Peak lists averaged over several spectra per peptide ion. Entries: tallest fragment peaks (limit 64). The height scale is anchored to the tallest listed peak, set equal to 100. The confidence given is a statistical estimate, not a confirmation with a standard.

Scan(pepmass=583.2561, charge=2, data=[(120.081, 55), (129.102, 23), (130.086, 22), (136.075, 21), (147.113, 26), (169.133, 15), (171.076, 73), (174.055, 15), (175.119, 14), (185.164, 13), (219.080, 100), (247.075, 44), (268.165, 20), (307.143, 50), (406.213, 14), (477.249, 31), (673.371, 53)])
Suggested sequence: DMMDPVAVC[+57.0215]K
Confidence: 0.99
Modifications: carbamidomethylation on C9; Monoisotopic mass: 1164.4977 Da; Share of listed intensity explained: 65%; Bond coverage: 6 of 9; Protein: Proactivator polypeptide-like 1 (PSAPL1, Q6NUJ1); Protein positions: 455-464; Organism: Homo sapiens
Fragment matches:
m/z 129.102: y1-H2O
m/z 130.086: y1-NH3
m/z 147.113: y1
m/z 219.080: a2
m/z 247.075: b2
m/z 268.165: PVA internal
m/z 307.143: y2
m/z 406.213: y3
m/z 477.249: y4
m/z 673.371: y6

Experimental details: The sample comes from Homo sapiens. Dissociation method: HCD.